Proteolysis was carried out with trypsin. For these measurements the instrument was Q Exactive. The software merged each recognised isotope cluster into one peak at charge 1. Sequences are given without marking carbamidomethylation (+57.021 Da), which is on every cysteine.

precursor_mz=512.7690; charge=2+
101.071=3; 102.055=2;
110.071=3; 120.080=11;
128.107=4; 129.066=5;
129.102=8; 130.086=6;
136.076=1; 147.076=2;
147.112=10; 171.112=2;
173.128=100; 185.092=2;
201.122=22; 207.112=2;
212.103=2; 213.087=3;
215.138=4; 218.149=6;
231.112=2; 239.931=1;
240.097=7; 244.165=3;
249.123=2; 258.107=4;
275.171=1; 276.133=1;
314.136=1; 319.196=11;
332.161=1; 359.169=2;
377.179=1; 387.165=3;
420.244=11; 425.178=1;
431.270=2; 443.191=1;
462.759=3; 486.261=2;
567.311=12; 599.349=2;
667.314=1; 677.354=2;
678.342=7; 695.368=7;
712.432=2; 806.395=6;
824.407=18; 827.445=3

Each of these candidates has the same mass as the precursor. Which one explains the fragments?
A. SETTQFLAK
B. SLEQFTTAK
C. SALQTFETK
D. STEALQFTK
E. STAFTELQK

(B)
Counting the matched b and y ions gives 2 for A, 8 for B, 1 for C, 1 for D and 2 for E.

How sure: near certain, 99%
Peak identities:
173.13: a2+
201.12: b2+
824.41: y7+
567.31: y5+
319.20: y3+
120.08: imm F
420.24: y4+
147.11: y1+
129.10: y1-H2O+
240.10: int EQ-H2O
695.37: y6+
678.34: y6-NH3+
218.15: y2+
130.09: y1-NH3+
806.40: y7-H2O+
258.11: int EQ
101.07: imm Q
359.17: int QFT-H2O
102.06: imm E
249.12: int FT
231.11: int FT-H2O
677.35: y6-H2O+
377.18: int QFT
276.13: int QF